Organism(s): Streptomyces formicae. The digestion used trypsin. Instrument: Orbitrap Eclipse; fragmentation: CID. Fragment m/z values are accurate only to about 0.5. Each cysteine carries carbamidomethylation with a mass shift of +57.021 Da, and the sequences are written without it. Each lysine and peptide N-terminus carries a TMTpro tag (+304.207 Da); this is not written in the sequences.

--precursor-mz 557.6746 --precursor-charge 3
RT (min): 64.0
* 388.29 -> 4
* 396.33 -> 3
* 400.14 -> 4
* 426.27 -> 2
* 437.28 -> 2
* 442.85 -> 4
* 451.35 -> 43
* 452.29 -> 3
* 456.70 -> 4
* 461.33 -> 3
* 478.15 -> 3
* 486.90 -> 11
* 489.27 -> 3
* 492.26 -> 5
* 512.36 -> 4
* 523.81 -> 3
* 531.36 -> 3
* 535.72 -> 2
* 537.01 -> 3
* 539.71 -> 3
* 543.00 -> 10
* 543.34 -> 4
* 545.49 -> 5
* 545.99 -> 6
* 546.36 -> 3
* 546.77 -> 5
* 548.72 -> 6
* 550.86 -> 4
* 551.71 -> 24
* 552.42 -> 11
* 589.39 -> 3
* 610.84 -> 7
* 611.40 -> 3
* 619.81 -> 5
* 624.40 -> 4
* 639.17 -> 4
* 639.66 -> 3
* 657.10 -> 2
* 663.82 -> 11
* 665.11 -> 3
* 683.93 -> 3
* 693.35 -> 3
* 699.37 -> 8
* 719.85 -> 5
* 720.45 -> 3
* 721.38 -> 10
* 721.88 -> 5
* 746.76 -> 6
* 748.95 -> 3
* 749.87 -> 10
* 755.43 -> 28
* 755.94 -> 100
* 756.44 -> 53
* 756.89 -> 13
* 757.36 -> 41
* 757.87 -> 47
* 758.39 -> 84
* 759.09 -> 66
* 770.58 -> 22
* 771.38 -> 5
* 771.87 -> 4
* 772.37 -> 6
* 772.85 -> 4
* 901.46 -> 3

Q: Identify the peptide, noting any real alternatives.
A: RPTLEAFTK, firm

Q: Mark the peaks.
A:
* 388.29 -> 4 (?)
* 396.33 -> 3 (?)
* 400.14 -> 4 (?)
* 426.27 -> 2 (?)
* 437.28 -> 2 (?)
* 442.85 -> 4 (?)
* 451.35 -> 43 (y1)
* 452.29 -> 3 (y1 M+1)
* 456.70 -> 4 (?)
* 461.33 -> 3 (b1)
* 478.15 -> 3 (?)
* 486.90 -> 11 (b6++)
* 489.27 -> 3 (?)
* 492.26 -> 5 (?)
* 512.36 -> 4 (?)
* 523.81 -> 3 (?)
* 531.36 -> 3 (?)
* 535.72 -> 2 (?)
* 537.01 -> 3 (?)
* 539.71 -> 3 (?)
* 543.00 -> 10 (?)
* 543.34 -> 4 (?)
* 545.49 -> 5 (?)
* 545.99 -> 6 (?)
* 546.36 -> 3 (?)
* 546.77 -> 5 (?)
* 548.72 -> 6 (?)
* 550.86 -> 4 (?)
* 551.71 -> 24 (?)
* 552.42 -> 11 (y2)
* 589.39 -> 3 (?)
* 610.84 -> 7 (?)
* 611.40 -> 3 (?)
* 619.81 -> 5 (?)
* 624.40 -> 4 (?)
* 639.17 -> 4 (?)
* 639.66 -> 3 (?)
* 657.10 -> 2 (?)
* 663.82 -> 11 (?)
* 665.11 -> 3 (?)
* 683.93 -> 3 (?)
* 693.35 -> 3 (?)
* 699.37 -> 8 (y3)
* 719.85 -> 5 (?)
* 720.45 -> 3 (?)
* 721.38 -> 10 (?)
* 721.88 -> 5 (?)
* 746.76 -> 6 (?)
* 748.95 -> 3 (?)
* 749.87 -> 10 (?)
* 755.43 -> 28 (?)
* 755.94 -> 100 (?)
* 756.44 -> 53 (?)
* 756.89 -> 13 (?)
* 757.36 -> 41 (?)
* 757.87 -> 47 (?)
* 758.39 -> 84 (?)
* 759.09 -> 66 (?)
* 770.58 -> 22 (y4)
* 771.38 -> 5 (y4 M+1)
* 771.87 -> 4 (?)
* 772.37 -> 6 (?)
* 772.85 -> 4 (?)
* 901.46 -> 3 (?)

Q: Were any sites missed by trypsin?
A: No.

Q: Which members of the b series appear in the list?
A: b1 and b6.